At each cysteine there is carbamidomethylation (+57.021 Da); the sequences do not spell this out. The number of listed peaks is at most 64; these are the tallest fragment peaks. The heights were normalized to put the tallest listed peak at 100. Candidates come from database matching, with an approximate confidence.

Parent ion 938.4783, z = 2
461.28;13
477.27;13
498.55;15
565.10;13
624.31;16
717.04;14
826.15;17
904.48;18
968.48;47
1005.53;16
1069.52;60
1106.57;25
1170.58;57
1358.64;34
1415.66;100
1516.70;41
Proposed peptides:
1. IVFTGSTTTGSSIM[+15.9949]TSAAK	90%
Formula: C79H134N20O30S | Monoisotopic mass: 1874.9295 Da | Mass error: +6.7 ppm | Share of listed intensity explained: 83% | Cleavages seen: 8 of 18 | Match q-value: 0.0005 | Taxon: Arabidopsis thaliana | Precursor neutral mass: 1874.942 Da | Order not shown by the fragments: I1-F3, S6-T7, G10-I13, T15-K19
Fragment matches: b4 (461.28), y5 (477.27), y6 (624.31), y10-CH4SO (904.48), y10 (968.48), y11-CH4SO (1005.53), y11 (1069.52), y12 (1170.58), y14 (1358.64), y15 (1415.66), y16 (1516.70)

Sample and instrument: The sample comes from Arabidopsis thaliana. Experimental condition: strain: Col-0; time: 2.5 weeks growth; medium: soil, 16 hour photoperiod. Protein digestion was performed with trypsin. Acquisition was done on Q Exactive.